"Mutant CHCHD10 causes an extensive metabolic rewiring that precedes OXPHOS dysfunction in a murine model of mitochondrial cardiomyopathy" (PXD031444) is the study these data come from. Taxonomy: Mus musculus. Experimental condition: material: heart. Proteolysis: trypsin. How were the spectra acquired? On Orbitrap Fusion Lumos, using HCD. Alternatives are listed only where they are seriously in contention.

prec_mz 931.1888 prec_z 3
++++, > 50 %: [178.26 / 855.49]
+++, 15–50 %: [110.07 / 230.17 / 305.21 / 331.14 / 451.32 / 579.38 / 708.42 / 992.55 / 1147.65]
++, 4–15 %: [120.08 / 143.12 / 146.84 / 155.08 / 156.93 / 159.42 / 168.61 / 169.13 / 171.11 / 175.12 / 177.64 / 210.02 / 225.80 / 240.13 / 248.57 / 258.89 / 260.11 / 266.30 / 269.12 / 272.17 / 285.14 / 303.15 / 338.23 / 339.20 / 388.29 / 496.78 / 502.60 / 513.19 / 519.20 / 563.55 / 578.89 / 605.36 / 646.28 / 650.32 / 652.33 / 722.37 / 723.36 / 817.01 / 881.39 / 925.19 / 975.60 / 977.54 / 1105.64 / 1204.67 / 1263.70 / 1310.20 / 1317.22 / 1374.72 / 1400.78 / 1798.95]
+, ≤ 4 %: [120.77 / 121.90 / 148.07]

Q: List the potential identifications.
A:
1. AVC(cam)VLK(tmtpro)GDGPVQGTIHFEQK(tmtpro)	0.99

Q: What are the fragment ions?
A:
ion	m/z
imm. H	110.07
imm. F	120.08
a(2)	143.12
internal-GP	155.08
b(2)	171.11
internal-VC(cam)	260.11
internal-HF	285.14
a(3)	303.15
cleaved tag	305.21
b(3)	331.14
y(1)	451.32
y(5)++	496.78
y(2)	579.38
internal-K(tmtpro)GD	605.36
y(3)	708.42
y(4)	855.49
precursor-H2O+++	925.19
b(6)	975.60
y(5)	992.55
y(6)	1105.64
b(8)	1147.65
b(9)	1204.67
y(8)	1263.70
y(9)-NH3	1374.72
b(11)	1400.78
y(14)-H2O	1798.95

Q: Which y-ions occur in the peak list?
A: y1, y2, y3, y4, y5, y6 and y8.

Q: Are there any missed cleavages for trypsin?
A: 1 (after K6).

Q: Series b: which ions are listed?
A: b2, b3, b6, b8, b9 and b11.

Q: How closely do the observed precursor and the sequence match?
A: Since the calculated m/z is 931.1855, the error works out to +3.5 ppm.